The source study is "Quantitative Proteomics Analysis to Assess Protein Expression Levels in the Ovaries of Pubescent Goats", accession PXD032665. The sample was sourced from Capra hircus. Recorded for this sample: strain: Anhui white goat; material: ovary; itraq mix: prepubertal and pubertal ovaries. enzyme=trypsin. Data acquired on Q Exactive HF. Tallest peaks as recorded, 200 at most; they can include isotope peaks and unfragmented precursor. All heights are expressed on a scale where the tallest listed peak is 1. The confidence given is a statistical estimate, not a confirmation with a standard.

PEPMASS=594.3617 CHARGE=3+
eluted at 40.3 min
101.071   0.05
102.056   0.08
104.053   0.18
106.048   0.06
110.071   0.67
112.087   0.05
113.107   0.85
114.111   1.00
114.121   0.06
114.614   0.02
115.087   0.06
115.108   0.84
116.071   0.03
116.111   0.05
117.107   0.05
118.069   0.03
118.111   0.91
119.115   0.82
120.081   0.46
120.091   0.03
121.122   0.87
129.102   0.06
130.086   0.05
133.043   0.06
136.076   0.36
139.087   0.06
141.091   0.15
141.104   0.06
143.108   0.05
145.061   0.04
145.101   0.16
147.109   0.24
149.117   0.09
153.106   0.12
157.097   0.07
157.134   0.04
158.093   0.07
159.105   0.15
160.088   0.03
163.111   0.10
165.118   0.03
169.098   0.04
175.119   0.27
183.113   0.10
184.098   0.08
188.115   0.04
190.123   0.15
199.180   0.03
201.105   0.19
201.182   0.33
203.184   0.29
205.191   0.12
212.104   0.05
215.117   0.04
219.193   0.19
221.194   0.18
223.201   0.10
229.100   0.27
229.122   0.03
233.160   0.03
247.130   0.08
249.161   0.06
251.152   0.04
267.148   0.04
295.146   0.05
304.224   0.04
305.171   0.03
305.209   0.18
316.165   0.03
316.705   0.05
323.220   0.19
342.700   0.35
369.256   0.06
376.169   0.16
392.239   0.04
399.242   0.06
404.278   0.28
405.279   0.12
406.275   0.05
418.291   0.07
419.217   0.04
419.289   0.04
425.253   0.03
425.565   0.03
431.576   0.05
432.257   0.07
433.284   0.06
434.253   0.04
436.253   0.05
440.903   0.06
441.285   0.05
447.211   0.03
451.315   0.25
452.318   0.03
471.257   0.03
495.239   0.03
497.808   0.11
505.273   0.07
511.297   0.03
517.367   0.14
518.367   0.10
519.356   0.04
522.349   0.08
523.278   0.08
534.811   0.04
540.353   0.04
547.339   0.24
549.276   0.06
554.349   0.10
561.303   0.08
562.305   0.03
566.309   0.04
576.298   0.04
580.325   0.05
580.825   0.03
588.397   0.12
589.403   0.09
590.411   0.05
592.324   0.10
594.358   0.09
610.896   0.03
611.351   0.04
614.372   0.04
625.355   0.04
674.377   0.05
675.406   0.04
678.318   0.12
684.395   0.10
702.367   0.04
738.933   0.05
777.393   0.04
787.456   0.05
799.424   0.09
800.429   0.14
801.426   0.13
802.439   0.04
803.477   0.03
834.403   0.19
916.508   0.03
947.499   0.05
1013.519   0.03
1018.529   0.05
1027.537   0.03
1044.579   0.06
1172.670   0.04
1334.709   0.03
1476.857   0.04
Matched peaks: 101.071 (imm Q), 102.056 (imm E), 112.087 (imm R-NH3), 113.107 (tag reporter), 114.111 (tag reporter), 114.121 (tag reporter), 115.108 (tag reporter), 116.111 (tag reporter), 117.107 (tag reporter), 118.111 (tag reporter), 119.115 (tag reporter), 121.122 (tag reporter), 158.093 (y1-NH3), 175.119 (y1), 215.117 (y2-NH3), 305.209 (intact tag), 369.256 (b1^2+), 432.257 (y4), 433.284 (b2^2+), 497.808 (b3^2+), 554.349 (b4^2+), 561.303 (y5), 562.305 (y5 iso1), 594.358 (parent^3+), 610.896 (b5^2+), 674.377 (y6), 675.406 (b6^2+), 787.456 (y7), 916.508 (y8), 1027.537 (y9-NH3), 1044.579 (y9)
Best hit: [+304.2054]-K[+304.2054]QELIESLGR (probable)
Elemental formula: C64[13C]14H137N21[15N]2O23
Calculated mass: 1780.0668 Da
Matched intensity: 39%
Bond coverage: 7 of 9
Protein match: Shroom family member 2 (SHROOM2, A0A452FCV2)
Taxon: Capra hircus
Measured neutral mass: 1780.063 Da
Residues whose order the peaks leave open: S7-G9